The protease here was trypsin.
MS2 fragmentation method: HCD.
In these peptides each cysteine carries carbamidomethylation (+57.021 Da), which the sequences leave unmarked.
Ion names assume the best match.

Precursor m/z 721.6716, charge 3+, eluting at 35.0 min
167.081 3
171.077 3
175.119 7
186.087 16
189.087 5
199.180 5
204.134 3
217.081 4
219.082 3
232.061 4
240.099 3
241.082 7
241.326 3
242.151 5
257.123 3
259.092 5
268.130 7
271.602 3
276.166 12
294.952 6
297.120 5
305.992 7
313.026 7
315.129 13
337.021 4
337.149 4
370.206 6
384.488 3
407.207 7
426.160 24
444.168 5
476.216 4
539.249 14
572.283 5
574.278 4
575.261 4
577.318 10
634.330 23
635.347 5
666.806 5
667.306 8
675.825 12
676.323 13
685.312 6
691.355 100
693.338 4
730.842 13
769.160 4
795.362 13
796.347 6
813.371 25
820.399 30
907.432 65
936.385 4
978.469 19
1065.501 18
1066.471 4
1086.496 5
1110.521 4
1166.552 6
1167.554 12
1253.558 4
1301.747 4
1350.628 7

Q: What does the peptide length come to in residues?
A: It contains 21 residues.

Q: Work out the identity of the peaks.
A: y1 at 175.12 | y2 at 276.17 | y3 at 407.21 | y5 at 577.32 | y6 at 634.33 | y7 at 691.36 | y8 at 820.40 | y9 at 907.43 | y10 at 978.47 | y11 at 1065.50 | y12 at 1166.55 | y13 at 1253.56 | y14 at 1350.63 | y14^2 at 675.83 | b2 at 259.09 | b4 at 444.17 | b6 at 685.31 | b7 at 813.37 | y12-17^2 at 575.26 | y14-18^2 at 666.81 | y15-18^2 at 730.84 | b2-18 at 241.08 | b4-18 at 426.16 | b5-18 at 539.25 | b6-18 at 667.31 | b7-18 at 795.36 | b7-17 at 796.35 | ST-18 internal at 171.08 | GQ internal at 186.09 | ST internal at 189.09 | SE internal at 217.08 | QL internal at 242.15 | QQ internal at 257.12 | EGQ-18 internal at 297.12 | EGQ internal at 315.13 | QLQ internal at 370.21 | y14^2 iso1 at 676.32

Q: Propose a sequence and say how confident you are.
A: EEGQLQQPSTSASEGGGLMTR (prob. 99%)

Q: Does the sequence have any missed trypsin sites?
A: Zero.

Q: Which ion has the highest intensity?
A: The identity of the m/z 691.355 peak is y7: the last 7 residues (GGGLMTR), charge 1+.